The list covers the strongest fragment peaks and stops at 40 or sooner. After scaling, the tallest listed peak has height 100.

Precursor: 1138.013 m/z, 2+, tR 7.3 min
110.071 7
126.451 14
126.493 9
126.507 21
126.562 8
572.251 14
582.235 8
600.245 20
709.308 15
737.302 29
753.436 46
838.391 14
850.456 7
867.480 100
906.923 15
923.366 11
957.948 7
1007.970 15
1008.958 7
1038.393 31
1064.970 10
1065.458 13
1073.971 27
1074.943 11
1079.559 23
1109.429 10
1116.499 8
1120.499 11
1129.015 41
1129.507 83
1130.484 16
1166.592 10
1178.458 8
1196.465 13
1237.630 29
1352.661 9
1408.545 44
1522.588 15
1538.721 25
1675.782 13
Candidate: METTHHGEDASPDNPPRQQK
Certainty: confident, 99%
Also possible: none close
Modifications: none; Elemental formula: C92H143N31O35S; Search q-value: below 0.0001; Organism: Akkermansia muciniphila; Residues whose order the peaks leave open: M1-E2, G7-E8, P12-D13, P15-K20
Ion assignments:
110.071 7 immonium H
126.451 14 none
126.493 9 none
126.507 21 none
126.562 8 none
572.251 14 a5
582.235 8 b5-H2O
600.245 20 b5
709.308 15 a6
737.302 29 b6
753.436 46 y6
838.391 14 y15^2
850.456 7 y7-NH3
867.480 100 y7
906.923 15 y16^2
923.366 11 b8
957.948 7 none
1007.970 15 y18^2
1008.958 7 none
1038.393 31 b9
1064.970 10 none
1065.458 13 none
1073.971 27 none
1074.943 11 none
1079.559 23 y9
1109.429 10 b10
1116.499 8 none
1120.499 11 none
1129.015 41 precursor-H2O^2
1129.507 83 precursor-NH3^2
1130.484 16 none
1166.592 10 y10
1178.458 8 b11-H2O
1196.465 13 b11
1237.630 29 y11
1352.661 9 y12
1408.545 44 b13
1522.588 15 b14
1538.721 25 y14
1675.782 13 y15

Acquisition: The biological source of the sample is Akkermansia muciniphila ATCC BAA-835. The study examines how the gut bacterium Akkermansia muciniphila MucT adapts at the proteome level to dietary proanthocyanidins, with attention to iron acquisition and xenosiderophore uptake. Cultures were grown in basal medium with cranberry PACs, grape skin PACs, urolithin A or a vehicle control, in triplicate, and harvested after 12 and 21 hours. The sample: strain: MucT (ATCC BAA-835); material: cells; medium: basal medium; treatment: vehicle control; time: 12 h. Digested with trypsin. Spectra were acquired by HCD fragmentation; the instrument was Orbitrap Exploris 480.